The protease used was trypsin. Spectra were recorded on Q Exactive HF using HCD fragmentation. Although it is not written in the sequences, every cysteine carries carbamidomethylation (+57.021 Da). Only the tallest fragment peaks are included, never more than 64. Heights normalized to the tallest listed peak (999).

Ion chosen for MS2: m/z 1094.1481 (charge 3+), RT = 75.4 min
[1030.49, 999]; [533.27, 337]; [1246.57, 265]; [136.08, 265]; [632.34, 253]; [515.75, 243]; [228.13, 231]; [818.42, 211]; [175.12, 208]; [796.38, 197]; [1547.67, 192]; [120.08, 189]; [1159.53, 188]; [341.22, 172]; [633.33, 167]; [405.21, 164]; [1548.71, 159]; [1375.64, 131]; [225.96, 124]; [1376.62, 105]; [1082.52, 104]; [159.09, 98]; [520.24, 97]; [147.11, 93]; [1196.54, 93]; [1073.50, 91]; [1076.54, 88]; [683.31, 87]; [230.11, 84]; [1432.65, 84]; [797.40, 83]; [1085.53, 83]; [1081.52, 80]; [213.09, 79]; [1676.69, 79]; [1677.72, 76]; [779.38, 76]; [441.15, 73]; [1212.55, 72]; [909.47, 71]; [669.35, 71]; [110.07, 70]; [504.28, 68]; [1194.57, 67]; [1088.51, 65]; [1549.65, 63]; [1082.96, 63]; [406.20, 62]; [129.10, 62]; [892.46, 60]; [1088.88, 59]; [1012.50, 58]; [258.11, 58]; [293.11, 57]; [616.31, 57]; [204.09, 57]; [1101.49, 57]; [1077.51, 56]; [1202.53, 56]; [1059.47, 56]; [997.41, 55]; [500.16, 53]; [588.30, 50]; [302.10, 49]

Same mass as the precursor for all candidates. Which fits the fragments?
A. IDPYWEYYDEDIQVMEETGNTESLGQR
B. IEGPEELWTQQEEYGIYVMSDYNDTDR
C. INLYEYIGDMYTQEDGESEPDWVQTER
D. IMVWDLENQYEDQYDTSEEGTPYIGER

Candidate C. b and y ions matched in the spectrum: 1 for A, 1 for B, 21 for C and 2 for D.

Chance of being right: 0.99
Assignments:
| m/z | ion |
|---|---|
| 1030.49 | y8 |
| 533.27 | y4 |
| 1246.57 | y10 |
| 136.08 | imm(Y) |
| 632.34 | y5 |
| 515.75 | y8++ |
| 228.13 | b2 |
| 818.42 | y6 |
| 175.12 | y1 |
| 796.38 | b6 |
| 1547.67 | y13 |
| 1159.53 | y9 |
| 341.22 | b3 |
| 633.33 | b5 |
| 405.21 | y3 |
| 1375.64 | b11 |
| 1082.52 | b9 M+1 |
| 159.09 | imm(W) |
| 520.24 | internal NLYE |
| 230.11 | internal TQ |
| 1432.65 | y12 |
| 1081.52 | b9 |
| 213.09 | internal PD |
| 1676.69 | y14 |
| 1212.55 | b10 |
| 909.47 | b7 |
| 504.28 | b4 |
| 892.46 | b7-NH3 |
| 1012.50 | y8-H2O |
| 258.11 | internal QE |
| 293.11 | internal YE |
| 616.31 | b5-NH3 |
| 302.10 | internal EDG |